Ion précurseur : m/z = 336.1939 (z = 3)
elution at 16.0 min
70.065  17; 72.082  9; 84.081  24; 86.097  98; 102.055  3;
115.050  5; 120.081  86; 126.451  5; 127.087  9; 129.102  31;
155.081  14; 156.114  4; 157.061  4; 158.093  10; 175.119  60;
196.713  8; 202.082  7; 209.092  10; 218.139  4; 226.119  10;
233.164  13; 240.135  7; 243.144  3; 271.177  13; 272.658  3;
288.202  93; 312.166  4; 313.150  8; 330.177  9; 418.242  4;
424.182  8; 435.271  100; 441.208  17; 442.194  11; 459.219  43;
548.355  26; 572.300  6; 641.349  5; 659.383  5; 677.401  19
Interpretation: SNKEIFLR (confidence 0.99)
Formula: C45H75N13O13
Theoretical neutral mass: 1005.5607 Da
Error: -0.9 ppm
Bonds covered: 6 of 7
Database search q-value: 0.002
Order not fixed by the main ion series: S1-N2
Ion assignments:
70.065  17 [none]; 72.082  9 [none]; 84.081  24 [immonium K-17]; 86.097  98 [immonium L/I]; 102.055  3 [immonium E];
115.050  5 [none]; 120.081  86 [immonium F]; 126.451  5 [none]; 127.087  9 [none]; 129.102  31 [none];
155.081  14 [none]; 156.114  4 [none]; 157.061  4 [none]; 158.093  10 [y1-17]; 175.119  60 [y1];
196.713  8 [none]; 202.082  7 [b2]; 209.092  10 [none]; 218.139  4 [y3^2+]; 226.119  10 [none];
233.164  13 [none]; 240.135  7 [none]; 243.144  3 [int NK]; 271.177  13 [y2-17]; 272.658  3 [none];
288.202  93 [y2]; 312.166  4 [b3-18]; 313.150  8 [b3-17]; 330.177  9 [b3]; 418.242  4 [y3-17];
424.182  8 [none]; 435.271  100 [y3]; 441.208  17 [b4-18]; 442.194  11 [b4-17]; 459.219  43 [b4];
548.355  26 [y4]; 572.300  6 [b5]; 641.349  5 [none]; 659.383  5 [y5-18]; 677.401  19 [y5]

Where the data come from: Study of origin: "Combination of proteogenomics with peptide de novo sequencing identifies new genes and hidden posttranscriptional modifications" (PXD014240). This one is from Sordaria macrospora. Sample details: strain: R19027 (wild type); genotype: wild type; genome: PRJNA391581; material: mycelium; time: 7 days; medium: BMM liquid medium; method: trypsin digestion, pH 8. Proteolytic enzyme: trypsin.